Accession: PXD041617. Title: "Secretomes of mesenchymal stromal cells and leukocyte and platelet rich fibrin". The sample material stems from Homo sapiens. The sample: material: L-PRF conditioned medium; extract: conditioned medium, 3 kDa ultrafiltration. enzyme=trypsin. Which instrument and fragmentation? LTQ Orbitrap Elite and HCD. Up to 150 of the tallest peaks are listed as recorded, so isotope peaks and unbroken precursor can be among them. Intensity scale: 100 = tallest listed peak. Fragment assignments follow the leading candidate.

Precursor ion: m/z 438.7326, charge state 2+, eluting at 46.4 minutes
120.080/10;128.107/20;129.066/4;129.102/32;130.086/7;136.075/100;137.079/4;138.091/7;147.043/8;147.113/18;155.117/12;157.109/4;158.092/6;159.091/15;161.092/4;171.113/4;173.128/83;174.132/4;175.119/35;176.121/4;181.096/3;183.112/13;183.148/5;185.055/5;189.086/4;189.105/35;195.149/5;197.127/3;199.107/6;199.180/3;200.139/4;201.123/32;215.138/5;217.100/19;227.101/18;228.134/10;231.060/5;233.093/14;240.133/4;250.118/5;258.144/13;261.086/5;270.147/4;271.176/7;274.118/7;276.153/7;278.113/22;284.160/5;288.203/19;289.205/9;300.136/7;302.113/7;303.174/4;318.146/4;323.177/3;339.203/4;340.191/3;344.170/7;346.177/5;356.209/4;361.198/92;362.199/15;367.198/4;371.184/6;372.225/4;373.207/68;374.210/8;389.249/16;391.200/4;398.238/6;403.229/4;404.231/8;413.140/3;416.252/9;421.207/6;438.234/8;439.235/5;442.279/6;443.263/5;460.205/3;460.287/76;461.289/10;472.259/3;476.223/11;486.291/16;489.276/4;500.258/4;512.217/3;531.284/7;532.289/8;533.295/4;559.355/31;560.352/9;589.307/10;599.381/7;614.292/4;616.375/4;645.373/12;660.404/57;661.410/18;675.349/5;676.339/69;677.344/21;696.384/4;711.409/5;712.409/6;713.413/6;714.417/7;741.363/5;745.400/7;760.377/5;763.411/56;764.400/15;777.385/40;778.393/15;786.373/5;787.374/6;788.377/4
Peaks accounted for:
* 175.119 = y(1)
* 361.198 = y(2)
* 476.223 = y(3)
* 589.307 = y(4)
* 676.339 = y(5)
* 777.385 = y(6)
* 201.123 = b(2)
* 157.109 = y(1)-H2O
* 158.092 = y(1)-NH3
* 344.170 = y(2)-NH3
* 183.112 = b(2)-H2O
* 270.147 = b(3)-H2O
* 173.128 = a(2)
* 159.091 = imm(W)
* 174.132 = a(2) 13C
* 176.121 = y(1) 13C
* 362.199 = y(2) 13C
* 677.344 = y(5) 13C
* 778.393 = y(6) 13C
Peptide: VTSLDWR
Probability correct: 99%
Runners-up: nothing close
PTMs: none
Chemical formula: C39H61N11O12
Calculated monoisotopic mass: 875.4501 Da
Bonds covered: 6 of 6
Source protein: Multimerin-1 (MMRN1, Q13201)
Location: 264-270
Observed mass: 875.451 Da
Peptide ends: one end was not made by the enzyme